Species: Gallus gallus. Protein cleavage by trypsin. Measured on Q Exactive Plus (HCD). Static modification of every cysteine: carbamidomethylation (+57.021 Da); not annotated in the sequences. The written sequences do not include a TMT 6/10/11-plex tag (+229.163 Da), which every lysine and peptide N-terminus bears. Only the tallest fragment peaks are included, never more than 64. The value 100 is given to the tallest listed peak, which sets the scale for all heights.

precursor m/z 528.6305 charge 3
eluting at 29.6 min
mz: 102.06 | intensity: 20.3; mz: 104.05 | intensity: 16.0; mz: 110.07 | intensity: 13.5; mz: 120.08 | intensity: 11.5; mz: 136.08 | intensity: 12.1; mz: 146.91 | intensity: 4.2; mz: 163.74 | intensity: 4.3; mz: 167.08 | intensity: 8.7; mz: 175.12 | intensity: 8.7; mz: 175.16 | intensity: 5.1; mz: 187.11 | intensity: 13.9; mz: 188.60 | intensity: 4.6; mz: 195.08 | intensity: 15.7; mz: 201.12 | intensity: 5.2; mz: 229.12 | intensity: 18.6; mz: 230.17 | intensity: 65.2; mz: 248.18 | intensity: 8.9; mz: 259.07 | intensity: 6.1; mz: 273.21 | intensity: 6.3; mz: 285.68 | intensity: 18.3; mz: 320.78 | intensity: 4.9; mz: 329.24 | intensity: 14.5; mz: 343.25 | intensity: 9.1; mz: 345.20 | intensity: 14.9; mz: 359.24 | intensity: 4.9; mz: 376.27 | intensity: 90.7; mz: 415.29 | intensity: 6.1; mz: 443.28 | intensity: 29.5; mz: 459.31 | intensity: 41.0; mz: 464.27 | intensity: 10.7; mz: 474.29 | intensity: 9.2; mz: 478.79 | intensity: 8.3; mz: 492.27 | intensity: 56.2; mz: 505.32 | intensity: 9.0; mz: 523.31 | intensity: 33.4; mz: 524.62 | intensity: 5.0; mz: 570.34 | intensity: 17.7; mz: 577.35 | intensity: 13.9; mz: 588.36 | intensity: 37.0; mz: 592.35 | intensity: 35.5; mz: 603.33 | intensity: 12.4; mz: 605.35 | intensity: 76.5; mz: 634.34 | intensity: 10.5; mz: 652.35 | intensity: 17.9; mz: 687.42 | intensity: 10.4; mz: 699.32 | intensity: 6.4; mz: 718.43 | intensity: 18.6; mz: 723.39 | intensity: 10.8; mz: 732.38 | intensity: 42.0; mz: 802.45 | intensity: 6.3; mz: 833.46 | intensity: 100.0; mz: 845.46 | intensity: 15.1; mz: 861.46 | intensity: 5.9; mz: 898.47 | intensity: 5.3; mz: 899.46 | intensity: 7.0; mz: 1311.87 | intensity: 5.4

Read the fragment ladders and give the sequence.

Precursor neutral mass is 1582.870 Da (m/z 528.6305, charge state 3+).

y series | from C-terminus | start H2O + H+ (19.018):
y1 376.27: +357.25 = K(+229.16)
y2 523.31: +147.04 = M(+15.99)
y3 652.35: +129.04 = E
How far from the last y ion to MH+? 931.53 = an open gap

Beginning at a proton (1.007), read the b ions from the N-terminus:
b1 345.20: +344.19 = D with the terminal +229.16
b2 492.27: +147.07 = F
b3 605.35: +113.08 = L/I
b4 718.43: +113.08 = L/I
b5 833.46: +115.03 = D

Between the cleavages of b 833.46 and y 652.35, by the precursor mass: 99.07 = V

The assignment is DFLLDVEM(ox)K, and calculation gives its mass as 1582.868 Da. Note that the steps do not separate L from I.

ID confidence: 0.99
Labelled peaks:
833.46,b5+
376.27,y1+
605.35,b3+
230.17,tag ion
492.27,b2+
459.31,y2-CH4SO+
588.36,y3-CH4SO+
523.31,y2+
102.06,Imm-E
718.43,b4+
229.12,int. LD
652.35,y3+
104.05,Imm-M
345.20,b1+
577.35,a3+
120.08,Imm-F
464.27,a2+
634.34,y3-H2O+
687.42,y4-CH4SO+
802.45,y5-CH4SO+
201.12,int. LD-CO
359.24,y1-NH3+